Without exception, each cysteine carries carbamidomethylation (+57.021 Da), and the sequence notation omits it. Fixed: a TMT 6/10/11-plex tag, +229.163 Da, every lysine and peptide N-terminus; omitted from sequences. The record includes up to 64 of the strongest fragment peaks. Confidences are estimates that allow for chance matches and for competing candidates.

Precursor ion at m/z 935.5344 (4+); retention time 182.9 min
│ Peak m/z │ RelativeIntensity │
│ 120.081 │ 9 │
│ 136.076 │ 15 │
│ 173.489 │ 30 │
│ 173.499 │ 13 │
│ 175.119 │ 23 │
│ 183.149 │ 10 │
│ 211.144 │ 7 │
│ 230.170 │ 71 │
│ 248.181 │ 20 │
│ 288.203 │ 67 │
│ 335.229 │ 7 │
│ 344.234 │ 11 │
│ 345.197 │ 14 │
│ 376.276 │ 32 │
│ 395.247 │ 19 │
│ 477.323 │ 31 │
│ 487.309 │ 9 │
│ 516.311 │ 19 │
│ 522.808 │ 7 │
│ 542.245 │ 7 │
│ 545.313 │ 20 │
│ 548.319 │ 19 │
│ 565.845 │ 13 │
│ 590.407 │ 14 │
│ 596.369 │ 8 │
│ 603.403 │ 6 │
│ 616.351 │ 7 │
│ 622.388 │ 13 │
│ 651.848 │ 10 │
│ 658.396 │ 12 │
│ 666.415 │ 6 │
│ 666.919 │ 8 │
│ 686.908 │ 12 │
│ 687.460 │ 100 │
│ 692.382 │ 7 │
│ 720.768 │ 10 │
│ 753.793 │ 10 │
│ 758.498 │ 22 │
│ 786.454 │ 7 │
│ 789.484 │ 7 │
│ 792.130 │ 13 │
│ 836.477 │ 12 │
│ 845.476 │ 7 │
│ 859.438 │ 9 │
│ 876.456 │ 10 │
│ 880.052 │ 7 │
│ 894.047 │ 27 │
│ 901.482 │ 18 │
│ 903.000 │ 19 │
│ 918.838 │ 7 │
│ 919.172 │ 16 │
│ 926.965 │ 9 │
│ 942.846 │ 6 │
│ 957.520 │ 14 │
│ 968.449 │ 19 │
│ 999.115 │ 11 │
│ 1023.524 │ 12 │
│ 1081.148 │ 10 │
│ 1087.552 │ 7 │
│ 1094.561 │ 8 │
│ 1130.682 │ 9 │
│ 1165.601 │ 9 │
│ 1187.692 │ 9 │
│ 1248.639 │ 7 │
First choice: SKDIEVLEGKPIYVDCYGNLAPLTK (0.99)
Mods: only the fixed ones | Formula: C159[13C]16H284N34[15N]4O48S | Share of listed intensity explained: 53% | Observed mass: 3738.108 Da
Matched peaks:
* 687.46 = y4
* 230.17 = intact tag
* 376.28 = y1
* 477.32 = y2
* 894.05 = b10++
* 758.50 = y5
* 516.31 = b5++
* 395.25 = b3++
* 919.17 = b18+++ 13C
* 136.08 = immonium Y
* 590.41 = y3
* 565.85 = b6++
* 622.39 = b7++
* 792.13 = b15+++
* 686.91 = b8++
* 344.23 = y4++
* 999.12 = b12++
* 183.15 = internal PI-CO
* 720.77 = b13+++
* 753.79 = b14+++
* 1130.68 = b6
* 1187.69 = b15++
* 596.37 = b10+++
* 918.84 = b18+++
* 789.48 = b3
* 335.23 = y4-H2O++
* 211.14 = internal PI
* 845.48 = b16+++
* 666.42 = b12+++

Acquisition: This sample is of Sus scrofa domesticus origin. Experimental condition: strain: Large White; material: myocardial tissue. Digest: trypsin. Spectra were acquired by HCD fragmentation; the instrument was Orbitrap Fusion.